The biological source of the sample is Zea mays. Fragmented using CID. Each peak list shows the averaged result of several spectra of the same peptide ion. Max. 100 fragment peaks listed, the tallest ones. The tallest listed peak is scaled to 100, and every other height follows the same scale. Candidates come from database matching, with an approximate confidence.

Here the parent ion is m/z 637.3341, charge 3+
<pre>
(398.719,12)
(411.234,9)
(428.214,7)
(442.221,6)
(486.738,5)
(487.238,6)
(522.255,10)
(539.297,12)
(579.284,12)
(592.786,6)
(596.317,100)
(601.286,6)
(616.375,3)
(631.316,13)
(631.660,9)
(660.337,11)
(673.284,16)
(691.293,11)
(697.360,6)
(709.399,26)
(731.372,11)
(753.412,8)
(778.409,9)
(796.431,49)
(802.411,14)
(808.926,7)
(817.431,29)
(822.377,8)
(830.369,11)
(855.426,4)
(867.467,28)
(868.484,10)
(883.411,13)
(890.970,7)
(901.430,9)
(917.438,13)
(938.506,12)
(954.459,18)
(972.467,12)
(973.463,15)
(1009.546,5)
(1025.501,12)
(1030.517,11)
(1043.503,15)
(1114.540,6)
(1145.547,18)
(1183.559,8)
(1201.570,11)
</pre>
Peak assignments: y4 = 539.30 | y5 = 596.32 | y6 = 709.40 | y7 = 796.43 | y7++ = 398.72 | y8 = 867.47 | y9 = 938.51 | y10 = 1009.55 | y15++ = 817.43 | y16++ = 890.97 | b5 = 691.29 | b7 = 901.43 | b8 = 972.47 | b8++ = 486.74 | b9 = 1043.50 | b9++ = 522.26 | b10 = 1114.54 | b11 = 1201.57 | b11++ = 601.29 | y15-NH3++ = 808.93 | b5-H2O = 673.28 | b7-H2O = 883.41 | b8-H2O = 954.46 | b9-H2O = 1025.50 | b11-H2O = 1183.56 | precursor-H2O+++ = 631.32 | precursor-H2O+++ iso1 = 631.66 | y8 iso1 = 868.48 | b8 iso1 = 973.46
Proposed peptide: EFEERPIAAASLGQVHR - secure, 99%
Molecular formula: C83H132N26O26
Calculated mass: 1908.9806 Da
Intensity explained: 74%